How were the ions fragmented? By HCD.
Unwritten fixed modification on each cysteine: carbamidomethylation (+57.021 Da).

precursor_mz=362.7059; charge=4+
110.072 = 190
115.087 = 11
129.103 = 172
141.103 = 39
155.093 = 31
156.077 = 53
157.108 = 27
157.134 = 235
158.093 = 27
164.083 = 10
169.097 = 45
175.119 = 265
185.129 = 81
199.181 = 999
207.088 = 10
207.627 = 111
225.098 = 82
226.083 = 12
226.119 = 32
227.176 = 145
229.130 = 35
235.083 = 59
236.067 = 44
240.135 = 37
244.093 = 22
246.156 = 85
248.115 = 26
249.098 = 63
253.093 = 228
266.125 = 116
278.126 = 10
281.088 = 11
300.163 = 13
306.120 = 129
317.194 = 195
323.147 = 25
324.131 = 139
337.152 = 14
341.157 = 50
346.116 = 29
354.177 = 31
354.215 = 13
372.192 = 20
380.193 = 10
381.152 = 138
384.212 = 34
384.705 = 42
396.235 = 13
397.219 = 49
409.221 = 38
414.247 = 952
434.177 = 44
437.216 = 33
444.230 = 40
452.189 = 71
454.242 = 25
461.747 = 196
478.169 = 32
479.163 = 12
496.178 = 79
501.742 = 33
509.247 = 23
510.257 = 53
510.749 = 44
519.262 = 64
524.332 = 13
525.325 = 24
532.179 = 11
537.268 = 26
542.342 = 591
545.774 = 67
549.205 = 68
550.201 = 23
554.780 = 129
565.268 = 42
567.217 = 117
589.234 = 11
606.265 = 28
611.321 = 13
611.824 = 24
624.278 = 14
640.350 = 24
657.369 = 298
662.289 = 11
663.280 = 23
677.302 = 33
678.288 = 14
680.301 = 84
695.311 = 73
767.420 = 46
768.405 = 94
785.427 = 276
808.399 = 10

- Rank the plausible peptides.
  LILAN[+0.9840]HQDKPAAR
Conf.: very high, 99%

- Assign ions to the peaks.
  175.119  y1
246.156  y2
317.194  y3
414.247  y4
207.627  y4²⁺
542.342  y5
657.369  y6
785.427  y7
461.747  y8²⁺
519.262  y9²⁺
554.780  y10²⁺
611.321  y11²⁺
227.176  b2
157.108  y1-H2O
158.093  y1-NH3
229.130  y2-NH3
396.235  y4-H2O
397.219  y4-NH3
767.420  y7-H2O
768.405  y7-NH3
384.212  y7-H2O²⁺
384.705  y7-NH3²⁺
510.257  y9-H2O²⁺
510.749  y9-NH3²⁺
545.774  y10-H2O²⁺
199.181  a2
141.103  internal PA-CO
157.134  internal LA-CO
169.097  internal PA
185.129  internal LA
225.098  internal N[+0.9840]H-CO
240.135  internal PAA
244.093  internal QD
253.093  internal N[+0.9840]H
266.125  internal HQ
324.131  internal AN[+0.9840]H
372.192  internal QDK
381.152  internal N[+0.9840]HQ
437.216  internal LAN[+0.9840]H
452.189  internal AN[+0.9840]HQ
496.178  internal N[+0.9840]HQD
509.247  internal HQDK
110.072  imm(H)

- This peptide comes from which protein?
  ADP-ribosylation factor-like protein 15 (ARL15, Q9NXU5), residues 138 to 150.

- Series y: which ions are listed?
  y1, y2, y3, y4, y5, y6, y7, y8, y9, y10 and y11.